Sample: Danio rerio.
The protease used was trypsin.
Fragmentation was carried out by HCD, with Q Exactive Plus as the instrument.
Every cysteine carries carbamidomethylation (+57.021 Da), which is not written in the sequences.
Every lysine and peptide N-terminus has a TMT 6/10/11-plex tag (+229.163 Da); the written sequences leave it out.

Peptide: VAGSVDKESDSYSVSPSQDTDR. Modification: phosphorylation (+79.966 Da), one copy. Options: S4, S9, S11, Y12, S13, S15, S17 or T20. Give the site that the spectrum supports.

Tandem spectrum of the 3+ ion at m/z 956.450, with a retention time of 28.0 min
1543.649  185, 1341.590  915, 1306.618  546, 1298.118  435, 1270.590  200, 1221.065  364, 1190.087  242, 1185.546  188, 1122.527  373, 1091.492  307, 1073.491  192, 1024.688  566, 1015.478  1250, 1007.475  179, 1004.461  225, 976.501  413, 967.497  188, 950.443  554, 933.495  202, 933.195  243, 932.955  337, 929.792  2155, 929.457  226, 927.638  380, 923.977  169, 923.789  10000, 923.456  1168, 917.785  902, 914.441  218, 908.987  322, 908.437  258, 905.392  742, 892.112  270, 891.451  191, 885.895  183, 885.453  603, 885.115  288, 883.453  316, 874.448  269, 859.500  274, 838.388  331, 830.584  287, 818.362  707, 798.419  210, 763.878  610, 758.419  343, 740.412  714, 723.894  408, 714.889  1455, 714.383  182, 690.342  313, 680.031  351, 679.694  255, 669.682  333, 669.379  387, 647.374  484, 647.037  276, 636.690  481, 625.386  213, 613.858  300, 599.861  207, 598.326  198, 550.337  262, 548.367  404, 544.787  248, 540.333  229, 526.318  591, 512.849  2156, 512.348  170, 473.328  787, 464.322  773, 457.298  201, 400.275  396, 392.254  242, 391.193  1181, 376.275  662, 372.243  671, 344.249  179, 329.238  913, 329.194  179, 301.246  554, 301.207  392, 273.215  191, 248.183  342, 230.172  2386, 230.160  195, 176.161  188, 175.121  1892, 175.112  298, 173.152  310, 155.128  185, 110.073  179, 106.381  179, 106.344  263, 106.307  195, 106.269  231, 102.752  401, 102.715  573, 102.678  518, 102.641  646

The location is S4: VAGS(ph)VDKESDSYSVSPSQDTDR. For b6 at 838.388, y16++ at 1015.478 and y18++ at 1122.527, S4 gives a match and placement on S9 gives none. Localization to S4 is in line with b10++ at 763.878, y16++ at 1015.478 and y12 at 1341.590; localization to S11 is not. The fragment evidence, b10++ at 763.878, y16++ at 1015.478 and y12 at 1341.590, agrees with S4 but not with Y12.

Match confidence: 99%
Peak labels:
923.789 prec-H3PO4+++
175.121 y1
714.889 b10-H3PO4++
1015.478 y16++
391.193 y3
1341.590 y12
329.238 b1
905.392 y8
740.412 b6-H3PO4
818.362 y7
763.878 b10++
526.318 b4-H3PO4
301.246 a1
950.443 prec-H2O+++
1298.118 b21-H3PO4++
976.501 b15-H3PO4++
400.275 b2
1122.527 y18++
1221.065 y21-H3PO4++
838.388 b6
883.453 b13-H3PO4++
1091.492 y10
613.858 b8-H3PO4++
1190.087 b19-H3PO4++
1004.461 y9
625.386 b5-H3PO4
457.298 b3
598.326 b7++
1073.491 y10-H2O
1185.546 y20-H3PO4++
1543.649 y14